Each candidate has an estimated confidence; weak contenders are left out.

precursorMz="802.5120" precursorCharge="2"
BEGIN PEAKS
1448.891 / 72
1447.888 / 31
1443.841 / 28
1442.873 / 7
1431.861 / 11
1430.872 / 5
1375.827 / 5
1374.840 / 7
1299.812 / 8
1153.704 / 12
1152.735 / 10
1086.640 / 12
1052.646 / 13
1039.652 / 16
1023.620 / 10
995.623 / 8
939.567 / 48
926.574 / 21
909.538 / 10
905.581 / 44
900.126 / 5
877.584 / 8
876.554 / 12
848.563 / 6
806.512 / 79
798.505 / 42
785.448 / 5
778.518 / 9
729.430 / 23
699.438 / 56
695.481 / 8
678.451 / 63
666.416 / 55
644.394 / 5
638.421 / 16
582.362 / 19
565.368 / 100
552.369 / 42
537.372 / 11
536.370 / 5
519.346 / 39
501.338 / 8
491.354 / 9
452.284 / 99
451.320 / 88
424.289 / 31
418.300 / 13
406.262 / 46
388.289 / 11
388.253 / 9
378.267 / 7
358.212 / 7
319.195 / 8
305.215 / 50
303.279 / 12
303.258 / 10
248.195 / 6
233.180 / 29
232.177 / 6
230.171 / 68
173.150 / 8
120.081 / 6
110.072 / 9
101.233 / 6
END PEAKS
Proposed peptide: [+304.2071]-FLLQVFTK[+304.2071], secure
Mods: a TMTpro tag on the N-terminus and a TMTpro tag on K8
Formula: C66[13C]14H128N12[15N]4O17
Calculated mass: 1602.9994 Da
Precursor error: +6.2 ppm
Share of listed intensity explained: 53%
Peak labels:
b2	565.368
b1	452.284
y1	451.320
b4	806.512
b3	678.451
y3	699.438
intact tag	305.215
b5	905.581
y4	798.505
y2	552.369
a1	424.289
y5	926.574
y6	1039.652
b6	1052.646
b7	1153.704
a2	537.372
y5-NH3	909.538
y7	1152.735
a4	778.518
a5	877.584
immonium F	120.081

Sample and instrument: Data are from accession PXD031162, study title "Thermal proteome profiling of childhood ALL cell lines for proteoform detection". Sampled organism(s): Homo sapiens. The sample: material: cells; health: childhood B cell precursor acute lymphoblastic leukemia; extract: soluble protein after heat treatment; fraction: 56. The proteins underwent trypsin digestion. The fragmentation method was HCD, and the measurements were made on Q Exactive HF.